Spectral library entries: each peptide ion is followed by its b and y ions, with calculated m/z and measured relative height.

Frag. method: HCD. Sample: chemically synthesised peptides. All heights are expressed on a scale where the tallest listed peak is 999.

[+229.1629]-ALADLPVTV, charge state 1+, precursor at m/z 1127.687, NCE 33
219.134, 20 y2; 301.207, 90 b1; 414.291, 120 b2; 415.255, 40 y4; 485.328, 100 b3;
600.355, 999 b4; 713.440, 400 b5; 810.492, 60 b6; 909.561, 60 b7; 1010.608, 20 b8

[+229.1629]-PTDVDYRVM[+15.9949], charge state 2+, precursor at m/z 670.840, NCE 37
166.053, 60 y1; 265.122, 30 y2; 428.271, 30 b2; 538.782, 200 b7²⁺; 543.298, 350 b3;
584.286, 320 y4; 588.317, 30 b8²⁺; 642.366, 100 b4; 757.393, 999 b5; 798.381, 30 y6;
913.408, 10 y7; 920.456, 80 b6

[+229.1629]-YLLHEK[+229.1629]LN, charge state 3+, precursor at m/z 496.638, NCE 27
378.734, 666 b4²⁺; 443.255, 333 b5²⁺; 619.402, 999 b3; 732.445, 666 y4

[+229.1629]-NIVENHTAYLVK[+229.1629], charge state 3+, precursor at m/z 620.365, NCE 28
376.276, 999 y1; 468.759, 280 b6²⁺; 475.344, 679 y2; 519.282, 679 b7²⁺; 554.801, 440 b8²⁺;
588.428, 440 y3; 636.333, 400 b9²⁺; 685.408, 160 b4; 692.875, 400 b10²⁺; 742.409, 160 b11²⁺;
751.492, 519 y4; 799.451, 360 b5; 822.529, 480 y5; 923.576, 240 y6

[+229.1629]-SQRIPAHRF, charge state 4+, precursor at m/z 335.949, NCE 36
166.086, 10 y1; 230.127, 50 y3²⁺; 301.185, 999 b3²⁺; 314.172, 20 y5²⁺; 317.202, 90 b1;
322.187, 160 y2; 357.727, 60 b4²⁺; 406.253, 30 b5²⁺; 441.772, 20 b6²⁺; 445.261, 100 b2;
459.246, 200 y3; 530.283, 150 y4; 627.336, 70 y5

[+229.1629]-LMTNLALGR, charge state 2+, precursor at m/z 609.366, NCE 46
175.119, 579 y1; 232.140, 150 y2; 343.254, 490 b1; 345.224, 100 y3; 416.262, 130 y4;
474.295, 340 b2; 529.346, 80 y5; 575.342, 300 b3; 643.389, 80 y6; 689.385, 999 b4;
744.436, 80 y7; 802.469, 260 b5; 873.507, 110 b6; 875.477, 130 y8

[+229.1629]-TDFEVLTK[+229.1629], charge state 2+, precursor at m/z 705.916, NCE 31
331.218, 210 b1; 376.276, 390 y1; 446.245, 999 b2; 477.323, 430 y2; 590.407, 410 y3;
593.313, 150 b3; 689.476, 450 y4; 722.356, 549 b4; 818.518, 250 y5; 821.424, 430 b5;
934.508, 410 b6; 965.587, 829 y6; 1035.556, 160 b7; 1080.614, 260 y7

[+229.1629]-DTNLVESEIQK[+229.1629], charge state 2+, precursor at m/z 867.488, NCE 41
345.197, 549 b1; 376.276, 999 y1; 446.245, 240 b2; 504.334, 330 y2; 560.288, 699 b3;
617.418, 220 y3; 673.372, 509 b4; 746.461, 90 y4; 772.440, 300 b5; 833.493, 180 y5;
901.483, 190 b6; 962.536, 170 y6; 1061.604, 140 y7; 1117.557, 110 b8

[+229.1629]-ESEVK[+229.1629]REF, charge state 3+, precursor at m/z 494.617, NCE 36
166.086, 457 y1; 359.213, 243 b1; 446.245, 414 b2; 451.230, 86 y3; 454.282, 514 y5²⁺;
516.310, 814 b5²⁺; 562.319, 471 y7²⁺; 575.287, 999 b3; 674.356, 157 b4

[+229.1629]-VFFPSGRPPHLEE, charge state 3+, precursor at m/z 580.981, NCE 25
148.060, 60 y1; 277.103, 60 y2; 329.239, 30 b1; 390.187, 80 y3; 476.307, 90 b2;
510.795, 190 b7²⁺; 527.246, 10 y4; 559.321, 40 b8²⁺; 559.783, 90 y10²⁺; 607.848, 40 b9²⁺;
623.375, 170 b3; 676.377, 999 b10²⁺; 721.352, 80 y6; 732.919, 410 b11²⁺; 797.441, 60 b12²⁺;
807.460, 10 b5; 864.482, 10 b6; 934.474, 20 y8; 1021.506, 40 y9; 1118.559, 40 y10

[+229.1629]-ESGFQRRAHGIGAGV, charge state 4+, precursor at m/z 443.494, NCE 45
118.086, 999 y1; 175.108, 520 y2; 359.213, 219 b1; 364.203, 110 b7³⁺; 419.238, 233 y9²⁺;
433.569, 301 b9³⁺; 446.245, 192 b2; 452.576, 602 b10³⁺; 467.751, 55 b6²⁺; 490.271, 233 b11³⁺;
503.266, 698 b3; 509.278, 315 b12³⁺; 545.801, 137 b7²⁺; 581.320, 68 b8²⁺; 649.849, 110 b9²⁺;
650.335, 342 b4; 678.360, 150 b10²⁺; 706.879, 82 y14²⁺; 763.413, 68 b12²⁺; 778.393, 110 b5

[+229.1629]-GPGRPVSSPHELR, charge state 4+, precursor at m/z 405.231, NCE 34
175.119, 190 y1; 277.656, 120 y4²⁺; 287.192, 110 b1; 288.203, 350 y2; 299.187, 200 b4²⁺;
326.182, 130 y5²⁺; 341.186, 40 y9³⁺; 347.714, 10 b5²⁺; 369.698, 10 y6²⁺; 384.244, 10 b2;
397.248, 100 b6²⁺; 401.226, 90 b10³⁺; 413.214, 20 y7²⁺; 417.246, 509 y3; 440.764, 210 b7²⁺;
441.266, 170 b3; 444.240, 30 b11³⁺; 444.577, 60 y12³⁺; 481.935, 20 b12³⁺; 484.280, 999 b8²⁺;
511.275, 30 y9²⁺; 532.806, 40 b9²⁺; 554.305, 350 y4; 601.336, 30 b10²⁺; 651.357, 110 y5;
666.363, 40 y12²⁺; 738.389, 10 y6; 825.421, 90 y7; 924.490, 30 y8

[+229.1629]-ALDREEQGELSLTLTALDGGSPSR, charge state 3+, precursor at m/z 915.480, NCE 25
175.119, 40 y1; 359.204, 120 y3; 407.735, 40 b5²⁺; 446.236, 50 y4; 472.256, 90 b6²⁺;
503.257, 50 y5; 529.318, 140 b3; 536.285, 60 b7²⁺; 560.279, 649 y6; 587.807, 30 y12²⁺;
629.317, 150 b9²⁺; 675.306, 200 y7; 685.859, 120 b10²⁺; 729.375, 170 b11²⁺; 785.917, 370 b12²⁺;
788.390, 220 y8; 836.441, 480 b13²⁺; 837.439, 30 y17²⁺; 859.427, 260 y9; 892.983, 430 b14²⁺;
901.468, 70 y18²⁺; 943.505, 450 b6; 960.474, 400 y10; 979.026, 310 b16²⁺; 1035.568, 290 b17²⁺;
1073.559, 180 y11; 1093.081, 999 b18²⁺; 1108.561, 190 y21²⁺; 1121.592, 90 b19²⁺; 1150.103, 120 b20²⁺;
1174.606, 220 y12; 1193.619, 250 b21²⁺; 1285.661, 50 b23²⁺; 1374.722, 60 y14; 1487.806, 40 y15

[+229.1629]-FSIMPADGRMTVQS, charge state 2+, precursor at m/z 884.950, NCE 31
234.108, 70 y2; 333.177, 20 y3; 377.239, 430 b1; 464.271, 440 b2; 577.355, 549 b3;
602.821, 100 b9²⁺; 668.341, 30 b10²⁺; 708.395, 729 b4; 718.865, 60 b11²⁺; 768.399, 70 b12²⁺;
778.388, 999 y7; 805.448, 10 b5; 832.429, 220 b13²⁺; 893.415, 30 y8; 964.452, 20 y9;
991.512, 430 b7; 1048.533, 20 b8; 1061.504, 370 y10; 1192.545, 150 y11; 1305.629, 40 y12;
1392.661, 90 y13